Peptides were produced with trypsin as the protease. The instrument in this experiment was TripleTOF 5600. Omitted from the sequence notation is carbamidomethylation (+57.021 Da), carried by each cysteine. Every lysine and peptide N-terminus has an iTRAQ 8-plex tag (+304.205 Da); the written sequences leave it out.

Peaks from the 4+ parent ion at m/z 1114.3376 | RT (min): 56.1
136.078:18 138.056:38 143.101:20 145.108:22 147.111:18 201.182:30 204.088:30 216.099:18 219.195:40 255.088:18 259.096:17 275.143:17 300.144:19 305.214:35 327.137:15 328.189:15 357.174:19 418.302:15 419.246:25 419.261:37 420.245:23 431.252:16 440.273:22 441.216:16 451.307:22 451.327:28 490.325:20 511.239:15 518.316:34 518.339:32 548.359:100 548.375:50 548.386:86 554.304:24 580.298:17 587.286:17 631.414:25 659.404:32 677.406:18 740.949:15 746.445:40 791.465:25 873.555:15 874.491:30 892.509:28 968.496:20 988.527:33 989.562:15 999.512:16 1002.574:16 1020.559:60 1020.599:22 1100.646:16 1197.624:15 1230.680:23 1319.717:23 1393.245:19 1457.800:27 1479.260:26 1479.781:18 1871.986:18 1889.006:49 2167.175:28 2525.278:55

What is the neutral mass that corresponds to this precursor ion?
The expression (m/z − 1.00728) × 4 evaluates to 4453.321 Da.

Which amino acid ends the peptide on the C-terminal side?
Lysine (K).

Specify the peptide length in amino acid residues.
36 residues long.

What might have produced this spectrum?
NVLDQNIENLTSSRPPLVDDLFGDFSGSVGATNEPK
ID confidence: confident, 99%

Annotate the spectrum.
[(216.099, "internal TN"), (305.214, "whole tag"), (328.189, "internal VLD"), (419.261, "b1"), (451.327, "y1"), (490.325, "a2"), (518.316, "b2"), (548.375, "y2"), (631.414, "b3"), (659.404, "y3-H2O"), (677.406, "y3"), (746.445, "b4"), (791.465, "y4"), (874.491, "b5"), (892.509, "y5"), (988.527, "b6"), (1002.574, "y7-H2O"), (1020.559, "y7"), (1230.680, "b8"), (1319.717, "b21(2+)"), (1393.245, "b22(2+)"), (1457.800, "b10"), (1479.260, "b24(2+)"), (1479.781, "y12-H2O"), (1871.986, "b14-NH3"), (1889.006, "b14"), (2525.278, "b20")]

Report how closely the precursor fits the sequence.
Theory gives m/z 1114.3288; the error is then +7.9 ppm.

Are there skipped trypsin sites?
None were missed.